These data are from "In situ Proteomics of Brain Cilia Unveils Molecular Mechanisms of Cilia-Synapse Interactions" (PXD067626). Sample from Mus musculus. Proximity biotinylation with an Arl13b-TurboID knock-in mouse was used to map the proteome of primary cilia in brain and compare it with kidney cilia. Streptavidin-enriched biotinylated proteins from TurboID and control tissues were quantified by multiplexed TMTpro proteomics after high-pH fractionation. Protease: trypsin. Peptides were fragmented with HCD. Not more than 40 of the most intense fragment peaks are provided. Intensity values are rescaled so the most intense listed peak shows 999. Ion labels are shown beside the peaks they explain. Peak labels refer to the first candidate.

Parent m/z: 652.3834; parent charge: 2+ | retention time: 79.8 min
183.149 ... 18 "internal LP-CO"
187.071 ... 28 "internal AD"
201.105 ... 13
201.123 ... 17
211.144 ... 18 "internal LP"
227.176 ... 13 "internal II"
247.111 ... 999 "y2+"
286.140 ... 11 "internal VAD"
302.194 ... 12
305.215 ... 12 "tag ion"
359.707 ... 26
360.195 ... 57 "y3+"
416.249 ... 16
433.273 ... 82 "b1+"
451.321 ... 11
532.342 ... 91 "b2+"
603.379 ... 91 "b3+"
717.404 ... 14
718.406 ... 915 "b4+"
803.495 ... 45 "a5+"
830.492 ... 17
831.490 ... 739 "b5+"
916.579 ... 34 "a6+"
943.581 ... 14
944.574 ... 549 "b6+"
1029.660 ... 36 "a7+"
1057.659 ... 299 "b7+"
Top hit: [TMTpro]-QVADIILPM (high)
Modifications: a TMTpro tag on the N-terminus; Calculated mass: 1302.7542 Da; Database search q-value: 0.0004; From protein: Huntingtin (Htt, P42859); Position in protein: 1589-1597; Protein's organism: Mus musculus; Observed mass: 1302.752 Da; Termini: one end was not made by the enzyme; Residues whose order the peaks leave open: P8-M9